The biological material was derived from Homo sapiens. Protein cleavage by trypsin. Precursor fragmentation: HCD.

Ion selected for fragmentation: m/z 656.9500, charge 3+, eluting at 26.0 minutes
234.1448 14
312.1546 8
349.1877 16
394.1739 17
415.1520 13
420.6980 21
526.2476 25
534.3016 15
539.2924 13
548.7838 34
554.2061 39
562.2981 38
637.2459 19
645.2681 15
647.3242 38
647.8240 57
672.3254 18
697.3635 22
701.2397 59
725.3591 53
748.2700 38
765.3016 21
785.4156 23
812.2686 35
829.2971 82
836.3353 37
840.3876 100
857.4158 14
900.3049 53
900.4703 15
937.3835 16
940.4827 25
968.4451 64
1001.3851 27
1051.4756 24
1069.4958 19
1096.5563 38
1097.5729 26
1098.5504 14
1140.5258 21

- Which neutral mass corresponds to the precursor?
  Neutral mass = 3 × (m/z − 1.00728) = 1967.828 Da.

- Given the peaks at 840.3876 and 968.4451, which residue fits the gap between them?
  The step is 128.0575; glutamine (Q) has residue mass 128.0586 and matches it.

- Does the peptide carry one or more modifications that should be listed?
  Yes. On the peptide: oxidation on M11, carbamidomethylation on C12 and carbamidomethylation on C13.

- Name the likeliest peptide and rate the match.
  LREYYDQTAQM[Oxidation]C[Carbamidomethyl]C[Carbamidomethyl]SK - 0.99

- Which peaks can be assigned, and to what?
  234.14 y2; 394.17 y3; 415.15 y6^2; 420.70 b6^2; 526.25 b8-H2O^2; 534.30 a4; 554.21 y4; 562.30 b4; 637.25 y5-CH4SO; 697.36 a5; 701.24 y5; 725.36 b5; 765.30 y6-CH4SO; 812.27 y6-NH3; 829.30 y6; 836.34 y7-CH4SO; 840.39 b6; 937.38 y8-CH4SO; 968.45 b7; 1001.39 y8; 1051.48 b8-H2O; 1069.50 b8; 1140.53 b9

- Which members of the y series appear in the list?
  y2, y3, y4, y5, y6 and y8.

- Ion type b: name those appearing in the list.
  b4, b5, b6, b7, b8 and b9.

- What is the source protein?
  Tumor necrosis factor receptor superfamily member 1B (TNFRSF1B, P20333), residues 42 to 56.